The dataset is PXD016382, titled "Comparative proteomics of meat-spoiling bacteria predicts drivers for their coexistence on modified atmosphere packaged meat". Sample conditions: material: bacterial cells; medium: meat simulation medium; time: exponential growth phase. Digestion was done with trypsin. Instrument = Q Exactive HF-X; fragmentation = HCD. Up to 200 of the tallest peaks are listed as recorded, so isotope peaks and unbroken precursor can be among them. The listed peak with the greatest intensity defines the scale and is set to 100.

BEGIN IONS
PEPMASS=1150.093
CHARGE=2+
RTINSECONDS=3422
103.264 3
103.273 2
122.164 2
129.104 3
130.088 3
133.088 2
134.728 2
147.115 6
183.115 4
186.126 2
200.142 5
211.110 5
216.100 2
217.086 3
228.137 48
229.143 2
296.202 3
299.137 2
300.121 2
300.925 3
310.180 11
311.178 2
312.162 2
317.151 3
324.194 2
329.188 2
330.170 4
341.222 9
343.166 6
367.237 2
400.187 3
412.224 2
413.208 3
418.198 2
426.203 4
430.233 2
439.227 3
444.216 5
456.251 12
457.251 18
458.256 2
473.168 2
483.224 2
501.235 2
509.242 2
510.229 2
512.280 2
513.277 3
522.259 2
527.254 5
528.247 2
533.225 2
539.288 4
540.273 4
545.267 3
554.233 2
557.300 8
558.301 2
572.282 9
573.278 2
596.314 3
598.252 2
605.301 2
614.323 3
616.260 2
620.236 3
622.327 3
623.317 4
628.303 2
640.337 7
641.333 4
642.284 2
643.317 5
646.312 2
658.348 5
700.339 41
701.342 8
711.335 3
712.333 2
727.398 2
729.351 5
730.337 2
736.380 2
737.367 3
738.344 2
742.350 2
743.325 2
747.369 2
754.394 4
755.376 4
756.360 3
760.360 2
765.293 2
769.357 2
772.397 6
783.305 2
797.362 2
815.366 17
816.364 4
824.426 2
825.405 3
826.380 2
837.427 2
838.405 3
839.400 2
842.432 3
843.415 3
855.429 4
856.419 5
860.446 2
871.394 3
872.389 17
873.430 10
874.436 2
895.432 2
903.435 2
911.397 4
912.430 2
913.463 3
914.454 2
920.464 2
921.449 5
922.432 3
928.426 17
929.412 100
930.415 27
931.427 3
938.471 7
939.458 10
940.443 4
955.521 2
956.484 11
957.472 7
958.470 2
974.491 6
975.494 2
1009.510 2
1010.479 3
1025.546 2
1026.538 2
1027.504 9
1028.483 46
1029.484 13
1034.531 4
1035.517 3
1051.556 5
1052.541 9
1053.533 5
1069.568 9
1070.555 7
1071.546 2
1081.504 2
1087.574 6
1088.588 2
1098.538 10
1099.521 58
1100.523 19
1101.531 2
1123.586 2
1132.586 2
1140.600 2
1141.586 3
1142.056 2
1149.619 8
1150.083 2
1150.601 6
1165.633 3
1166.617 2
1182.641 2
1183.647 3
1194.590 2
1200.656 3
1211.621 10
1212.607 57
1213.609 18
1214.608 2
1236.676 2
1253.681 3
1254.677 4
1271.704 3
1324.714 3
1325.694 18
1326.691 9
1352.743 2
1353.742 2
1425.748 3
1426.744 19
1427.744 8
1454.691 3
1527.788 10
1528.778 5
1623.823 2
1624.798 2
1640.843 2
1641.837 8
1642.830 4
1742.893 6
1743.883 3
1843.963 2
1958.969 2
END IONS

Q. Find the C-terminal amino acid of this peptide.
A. It is lysine (K).

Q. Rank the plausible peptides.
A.
- LNLDTTNTTILAVGGN(+0.98)GADFYK (prob. 99%)

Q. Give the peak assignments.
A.
| m/z | ion |
|---|---|
| 147.115 | y1 |
| 310.180 | y2 |
| 457.251 | y3 |
| 572.282 | y4 |
| 643.317 | y5 |
| 700.339 | y6 |
| 815.366 | y7 |
| 872.389 | y8 |
| 929.412 | y9 |
| 1028.483 | y10 |
| 1099.521 | y11 |
| 1212.607 | y12 |
| 1325.694 | y13 |
| 1426.744 | y14 |
| 1527.788 | y15 |
| 1641.837 | y16 |
| 1742.893 | y17 |
| 1958.969 | y19 |
| 228.137 | b2 |
| 341.222 | b3 |
| 456.251 | b4 |
| 557.300 | b5 |
| 658.348 | b6 |
| 772.397 | b7 |
| 974.491 | b9 |
| 1087.574 | b10 |
| 1200.656 | b11 |
| 1271.704 | b12 |
| 129.104 | y1-H2O |
| 130.088 | y1-NH3 |
| 797.362 | y7-H2O |
| 911.397 | y9-H2O |
| 1010.479 | y10-H2O |
| 1081.504 | y11-H2O |
| 1194.590 | y12-H2O |
| 1623.823 | y16-H2O |
| 1624.798 | y16-NH3 |
| 913.463 | y18-H2O++ |
| 211.110 | b2-NH3 |
| 324.194 | b3-NH3 |
| 439.227 | b4-NH3 |
| 539.288 | b5-H2O |
| 540.273 | b5-NH3 |
| 640.337 | b6-H2O |
| 855.429 | b8-H2O |
| 856.419 | b8-NH3 |
| 956.484 | b9-H2O |
| 957.472 | b9-NH3 |
| 1069.568 | b10-H2O |
| 1070.555 | b10-NH3 |
| 1183.647 | b11-NH3 |
| 1253.681 | b12-H2O |
| 1254.677 | b12-NH3 |
| 1353.742 | b13-NH3 |
| 200.142 | a2 |
| 1141.586 | prec-NH3++ |
| 216.100 | int(TN) |
| 217.086 | int(DT) |
| 299.137 | int(TTN-H2O) |
| 312.162 | int(LDT-H2O) |
| 317.151 | int(TTN) |
| 330.170 | int(LDT) |
| 343.166 | int(NLD) |
| 418.198 | int(TTNT) |
| 430.233 | int(NTTI) |
| 444.216 | int(NLDT) |
| 229.143 | b2 M+1 |
| 458.256 | y3 M+1 |
| 558.301 | b5 M+1 |
| 701.342 | y6 M+1 |
| 816.364 | y7 M+1 |
| 930.415 | y9 M+1 |
| 931.427 | y9 M+2 |
| 958.470 | b9-NH3 M+1 |
| 975.494 | b9 M+1 |
| 1029.484 | y10 M+1 |
| 1100.523 | y11 M+1 |
| 1101.531 | y11 M+2 |
| 1213.609 | y12 M+1 |
| 1214.608 | y12 M+2 |
| 1326.691 | y13 M+1 |
| 1427.744 | y14 M+1 |
| 1642.830 | y16 M+1 |
| 1743.883 | y17 M+1 |

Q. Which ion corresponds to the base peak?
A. The ion at m/z 929.412 is y9, corresponding to the last 9 residues (GGNGADFYK), charge 1+.

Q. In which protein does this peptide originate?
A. ATP synthase gamma chain (atpG, A0AB35FXB7, Leuconostoc gelidum), residues 111 to 132; the same sequence is also encoded elsewhere (other genes: 1).

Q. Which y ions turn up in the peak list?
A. y1, y2, y3, y4, y5, y6, y7, y8, y9, y10, y11, y12, y13, y14, y15, y16, y17 and y19.

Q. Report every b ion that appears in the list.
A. b2, b3, b4, b5, b6, b7, b9, b10, b11 and b12.